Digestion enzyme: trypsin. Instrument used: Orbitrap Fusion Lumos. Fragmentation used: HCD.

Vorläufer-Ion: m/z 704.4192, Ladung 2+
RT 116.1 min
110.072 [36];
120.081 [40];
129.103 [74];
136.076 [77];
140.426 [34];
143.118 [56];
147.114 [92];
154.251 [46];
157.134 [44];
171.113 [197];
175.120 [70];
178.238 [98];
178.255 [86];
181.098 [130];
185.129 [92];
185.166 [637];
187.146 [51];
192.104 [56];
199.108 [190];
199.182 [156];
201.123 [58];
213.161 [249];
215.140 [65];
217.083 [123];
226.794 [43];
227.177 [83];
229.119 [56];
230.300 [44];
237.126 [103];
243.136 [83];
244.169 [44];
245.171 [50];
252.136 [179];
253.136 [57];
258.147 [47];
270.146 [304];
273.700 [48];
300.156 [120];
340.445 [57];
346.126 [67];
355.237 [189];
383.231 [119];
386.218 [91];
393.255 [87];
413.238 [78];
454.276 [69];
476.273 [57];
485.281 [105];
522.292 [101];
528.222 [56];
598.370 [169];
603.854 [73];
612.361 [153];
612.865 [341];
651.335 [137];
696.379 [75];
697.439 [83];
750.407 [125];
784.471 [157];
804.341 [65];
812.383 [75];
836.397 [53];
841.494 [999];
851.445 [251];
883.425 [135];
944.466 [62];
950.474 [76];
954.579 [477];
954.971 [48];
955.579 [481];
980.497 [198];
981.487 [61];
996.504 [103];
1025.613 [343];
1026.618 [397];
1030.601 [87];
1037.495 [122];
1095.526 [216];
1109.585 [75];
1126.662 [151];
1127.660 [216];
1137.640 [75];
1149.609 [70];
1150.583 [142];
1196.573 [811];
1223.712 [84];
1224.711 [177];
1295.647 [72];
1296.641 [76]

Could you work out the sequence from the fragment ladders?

Precursor at m/z 704.4192 and 2+, hence neutral mass 1406.824 Da.

From the C-terminus, the y series, with water plus one proton (19.018) as its origin:
y1 175.120: +156.102 = R
y ion 386.218: +211.098 = perhaps N + P (order unknown)
y ion 485.281: +99.063 = V
y ion 598.370: +113.089 = L/I
y ion 697.439: +99.069 = V
y ion 784.471: +87.032 = S
y ion 841.494: +57.023 = G
y ion 954.579: +113.085 = L/I
y ion 1025.613: +71.034 = A
y ion 1126.662: +101.049 = T
y ion 1223.712: +97.050 = P
Gap from the last y ion to MH+: 184.12 = perhaps A + L/I (order unknown)

Reading the b ions from the N-terminus, with a proton (1.007) as the start:
b2 185.129: +184.122 = perhaps A + L/I (order unknown)
b4 383.231: +198.102 = perhaps P + T (order unknown)

Combined: <184.122>PTALGSVLV<211.098>R. These steps give only the mass of each gap. L = Leu or Ile.

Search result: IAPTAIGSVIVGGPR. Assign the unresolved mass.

184.122 Da is IA, whose residues add up to 184.121.
211.098 Da is GGP, whose residues add up to 211.096.
Total: 1406.825 Da calculated, 1406.824 Da from the precursor.

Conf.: 0.99
Fragment annotation:
y1	175.120
y4	386.218
y5	485.281
y6	598.370
y7	697.439
y8	784.471
y9	841.494
y10	954.579
y11	1025.613
y12	1126.662
y13	1223.712
y13²⁺	612.361
b2	185.129
b4	383.231
y13-NH3²⁺	603.854
a2	157.134
a4	355.237
int(APT-H2O)	252.136
int(IGS)	258.147
int(APT)	270.146
y10 iso1	955.579
y11 iso1	1026.618
Likely also present: GLELIASENFTSK, 2+, precursor 704.87. Ions: y1 147.114, b2 171.113, b3 300.156, y7 812.383, y8 883.425, y9 996.504, y10 1109.585